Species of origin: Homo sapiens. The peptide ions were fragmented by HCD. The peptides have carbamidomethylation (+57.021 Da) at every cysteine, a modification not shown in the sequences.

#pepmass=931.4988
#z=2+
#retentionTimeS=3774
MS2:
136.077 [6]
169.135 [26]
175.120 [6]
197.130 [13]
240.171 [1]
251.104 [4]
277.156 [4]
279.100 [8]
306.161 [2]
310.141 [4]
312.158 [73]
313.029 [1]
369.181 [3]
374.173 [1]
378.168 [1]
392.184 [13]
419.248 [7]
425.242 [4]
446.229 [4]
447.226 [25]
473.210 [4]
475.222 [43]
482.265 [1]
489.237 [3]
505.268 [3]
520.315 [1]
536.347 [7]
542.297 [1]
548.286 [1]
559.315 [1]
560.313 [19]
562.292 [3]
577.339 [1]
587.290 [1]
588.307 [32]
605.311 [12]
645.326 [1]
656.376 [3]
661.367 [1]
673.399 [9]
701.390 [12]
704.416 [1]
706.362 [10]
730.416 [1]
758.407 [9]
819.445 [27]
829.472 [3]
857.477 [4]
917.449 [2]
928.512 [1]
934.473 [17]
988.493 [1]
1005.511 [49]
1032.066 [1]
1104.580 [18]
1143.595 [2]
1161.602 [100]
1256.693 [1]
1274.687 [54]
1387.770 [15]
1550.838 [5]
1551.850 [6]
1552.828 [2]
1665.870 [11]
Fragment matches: y1 +R (175.120); y2 +M (306.161); y3 +L (419.248); y4 +E (548.286); y5 +G (605.311); y6 +T (706.362); y7 +L (819.445); y8 +D (934.473); y9 +A (1005.511); y10 +V (1104.580); y11 +G (1161.602); y12 +L (1274.687); y13 +L (1387.770); y14 +Y (1550.838); y15 +D (1665.870); b2 +PV (197.130); b3 +D (312.158); b4 +Y (475.222); b5 +L (588.307); b6 +L (701.390); b7 +G (758.407); b8 +V (857.477); b9 +A (928.512); y8-NH3 (917.449); y9-NH3 (988.493); y11-H2O (1143.595); a2 (169.135); a4 (447.226); a5 (560.313); a6 (673.399); a7 (730.416); int(DY-CO) (251.104); int(YL) (277.156); int(DY) (279.100); int(VDY) (378.168); int(DYL) (392.184); int(DYLL) (505.268); imm Y (136.077); y14 M+1 (1551.850)
Peptide call: PVDYLLGVADLTGELMR, 0.99
Modified residues: none | Chemical formula: C83H136N20O26S | Monoisotopic mass: 1860.9655 Da | Explained intensity: 92% | Species: Homo sapiens | Measured neutral mass: 1860.983 Da | Order not fixed by the main ion series: P1-V2